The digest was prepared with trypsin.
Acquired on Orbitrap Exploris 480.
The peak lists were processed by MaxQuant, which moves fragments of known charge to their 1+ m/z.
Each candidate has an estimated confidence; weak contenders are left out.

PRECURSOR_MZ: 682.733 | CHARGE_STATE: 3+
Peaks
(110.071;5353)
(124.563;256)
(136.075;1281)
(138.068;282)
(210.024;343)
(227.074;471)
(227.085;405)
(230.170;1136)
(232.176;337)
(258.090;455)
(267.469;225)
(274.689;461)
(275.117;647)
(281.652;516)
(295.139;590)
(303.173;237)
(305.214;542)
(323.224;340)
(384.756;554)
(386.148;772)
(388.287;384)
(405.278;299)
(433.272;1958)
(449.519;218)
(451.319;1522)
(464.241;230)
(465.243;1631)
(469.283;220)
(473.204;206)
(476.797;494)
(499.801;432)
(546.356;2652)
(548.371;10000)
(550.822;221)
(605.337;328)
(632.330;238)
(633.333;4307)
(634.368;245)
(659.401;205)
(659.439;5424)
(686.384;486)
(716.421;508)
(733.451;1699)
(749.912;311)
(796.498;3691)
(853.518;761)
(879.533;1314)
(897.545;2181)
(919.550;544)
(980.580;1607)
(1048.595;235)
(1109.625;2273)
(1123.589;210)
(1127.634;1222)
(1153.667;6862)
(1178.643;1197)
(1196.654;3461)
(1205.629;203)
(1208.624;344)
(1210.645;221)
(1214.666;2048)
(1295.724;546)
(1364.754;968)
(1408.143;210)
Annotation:
451.319 y1 +K(tmtpro)
548.371 y2 +P
274.689 y2++
733.451 y4 +GQ
919.550 y6 +SV
1048.595 y7 +E
433.272 b1 +(tmtpro)-Q
546.356 b2 +I
659.439 b3 +I
796.498 b4 +H
897.545 b5 +T
499.801 b6++ +T
1127.634 b7 +E
1214.666 b8 +S
749.912 b11++ +VGQ
659.401 y3-NH3
716.421 y4-NH3
879.533 b5-H2O
980.580 b6-H2O
1109.625 b7-H2O
1196.654 b8-H2O
1295.724 b9-H2O
405.278 a1
110.071 imm(H)
305.214 intact tag
Possible identities:
1. (tmtpro)-QIIHTTESVGQPK(tmtpro) (99%)
Mods: a TMTpro tag on the N-terminus and a TMTpro tag on K13; Elemental formula: C78[13C]14H154N20[15N]4O27; Matched intensity: 63%; Bonds covered: 11 of 12; Observed mass: 2045.177 Da; Residues whose order the peaks leave open: G10-Q11